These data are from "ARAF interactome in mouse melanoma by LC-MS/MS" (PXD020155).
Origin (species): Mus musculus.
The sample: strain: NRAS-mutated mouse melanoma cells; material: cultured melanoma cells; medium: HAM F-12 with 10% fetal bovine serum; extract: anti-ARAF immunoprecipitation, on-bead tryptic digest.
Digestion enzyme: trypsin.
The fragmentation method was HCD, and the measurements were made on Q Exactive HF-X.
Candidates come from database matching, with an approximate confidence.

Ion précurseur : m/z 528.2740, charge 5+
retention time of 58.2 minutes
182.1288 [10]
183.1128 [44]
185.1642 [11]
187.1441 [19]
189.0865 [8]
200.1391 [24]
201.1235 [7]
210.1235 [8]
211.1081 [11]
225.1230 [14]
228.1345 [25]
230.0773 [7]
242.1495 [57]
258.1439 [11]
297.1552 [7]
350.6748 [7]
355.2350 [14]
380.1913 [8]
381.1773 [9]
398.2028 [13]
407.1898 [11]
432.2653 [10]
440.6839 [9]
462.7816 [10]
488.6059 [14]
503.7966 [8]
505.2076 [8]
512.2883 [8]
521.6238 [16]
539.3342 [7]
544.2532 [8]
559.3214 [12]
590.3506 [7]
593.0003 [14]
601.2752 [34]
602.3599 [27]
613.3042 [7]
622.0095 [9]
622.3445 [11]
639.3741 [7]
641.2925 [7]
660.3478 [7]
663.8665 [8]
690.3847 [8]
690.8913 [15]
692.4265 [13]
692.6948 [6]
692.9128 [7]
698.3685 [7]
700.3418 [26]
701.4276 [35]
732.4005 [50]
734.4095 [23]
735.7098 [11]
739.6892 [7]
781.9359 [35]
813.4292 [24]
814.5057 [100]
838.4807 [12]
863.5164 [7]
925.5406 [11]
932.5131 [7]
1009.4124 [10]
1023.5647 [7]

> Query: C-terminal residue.
Lysine, written K.

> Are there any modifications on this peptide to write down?
No.

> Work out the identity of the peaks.
407.19 y3 +MEK, 544.25 y4 +H, 601.28 y5 +G, 700.34 y6 +V, 350.67 y6^2, 813.43 y7 +L, 1023.56 y9 +PL, 512.29 y9^2, 663.87 y11^2 +RF, 732.40 y12^2 +H, 488.61 y12^3, 781.94 y13^2 +V, 521.62 y13^3, 838.48 y14^2 +L, 559.32 y14^3, 593.00 y15^3 +T, 932.51 y16^2 +S, 622.01 y16^3, 660.35 y17^3 +D, 698.37 y18^3 +N, 228.13 b2 +QV, 258.14 y2-H2O, 210.12 b2-H2O, 211.11 b2-NH3, 297.16 b3-H2O, 398.20 b4-H2O, 641.29 b6-H2O, 200.14 a2, 189.09 int ST, 230.08 int ND, 622.34 y16^3 13C

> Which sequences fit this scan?
  QVSTENDSTLVHRFPLLVGHMEK, probability 0.99